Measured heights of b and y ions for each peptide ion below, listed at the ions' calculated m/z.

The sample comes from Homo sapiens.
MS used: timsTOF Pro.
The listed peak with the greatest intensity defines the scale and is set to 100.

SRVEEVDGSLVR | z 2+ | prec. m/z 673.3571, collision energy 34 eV
343.209	71	b3
472.251	45	b4
531.325	100	y5
601.294	81	b5
646.352	57	y6
700.362	41	b6
745.420	33	y7
815.389	59	b7
872.411	23	b8
874.463	58	y8
959.443	28	b9
1003.505	10	y9
1072.527	21	b10
1102.574	23	y10

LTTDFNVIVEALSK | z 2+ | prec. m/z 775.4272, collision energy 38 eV
234.145	71	y2
347.229	71	y3
418.266	49	y4
431.214	45	b4
547.309	100	y5
578.282	12	b5
646.377	53	y6
692.325	54	b6
759.461	93	y7
791.393	26	b7
858.529	27	y8
904.477	11	b8
972.572	24	y9
1119.641	47	y10
1234.668	91	y11
1335.715	17	y12

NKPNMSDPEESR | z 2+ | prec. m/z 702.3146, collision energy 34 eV
243.145	82	b2
262.151	54	y2
340.198	18	b3
391.194	44	y3
520.236	11	y4
617.289	100	y5
672.313	9	b6
732.316	37	y6
787.340	25	b7
819.348	44	y7
950.388	19	y8
1013.436	23	b9
1064.431	55	y9
1142.478	20	b10
1161.484	9	y10

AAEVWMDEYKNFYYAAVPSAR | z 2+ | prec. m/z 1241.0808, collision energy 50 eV
272.124	77	b3
371.193	45	b4
430.241	79	y4
529.309	43	y5
557.272	13	b5
600.346	40	y6
671.383	32	y7
803.339	55	b7
834.447	100	y8
932.382	42	b8
1223.540	60	b10
1337.583	12	b11
1386.716	24	y12
1647.715	69	b13

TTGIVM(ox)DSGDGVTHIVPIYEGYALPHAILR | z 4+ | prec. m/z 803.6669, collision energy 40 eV
203.103	41	b2
260.124	67	b3
288.203	23	y2
305.195	49	y5++
353.722	100	y6++
373.208	24	b4
401.287	62	y3
472.277	40	b5
472.324	53	y4
555.825	38	y10++
609.383	60	y5
620.346	57	y11++
694.312	33	b14++
706.436	88	y6
750.854	62	b15++
758.420	41	y13++
800.388	38	b16++
806.946	47	y14++
819.520	38	y7
890.557	53	y8
905.456	23	b18++
1053.620	12	y9
1110.642	83	y10
1239.684	10	y11
1402.748	32	y12
1476.768	41	y27++

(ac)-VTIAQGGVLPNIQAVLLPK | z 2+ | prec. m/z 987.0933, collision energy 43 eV
244.166	72	y2
356.218	45	b3
357.250	60	y3
427.255	62	b4
470.334	63	y4
555.314	58	b5
569.402	48	y5
612.335	89	b6
640.439	11	y6
669.357	100	b7
768.425	79	b8
768.498	28	y7
881.509	65	b9
881.582	34	y8
978.562	98	b10
995.625	46	y9
1092.605	63	b11
1092.678	75	y10
1205.762	31	y11
1333.747	30	b13
1361.851	28	y13
1418.873	12	y14
1503.853	53	b15
1546.932	25	y15

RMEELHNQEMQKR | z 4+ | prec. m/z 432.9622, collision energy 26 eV
273.621	31	b4++
288.149	23	b2
303.214	70	y2
398.692	53	b6++
417.191	77	b3
431.272	68	y3
455.714	71	b7++
519.743	76	b8++
535.762	28	y8++
546.234	72	b4
562.313	34	y4
584.264	40	b9++
659.318	100	b5
691.356	14	y5
777.861	16	b12++
796.377	35	b6
819.414	5	y6
910.420	16	b7
933.457	18	y7

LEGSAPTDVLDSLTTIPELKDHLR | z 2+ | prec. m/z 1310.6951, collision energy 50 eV
288.203	42	y2
425.262	100	y3
540.289	20	y4
555.277	44	b6
771.352	69	b8
1007.563	18	y8
1098.531	20	b11
1221.695	38	y10
1322.743	85	y11
1435.827	44	y12
1522.859	55	y13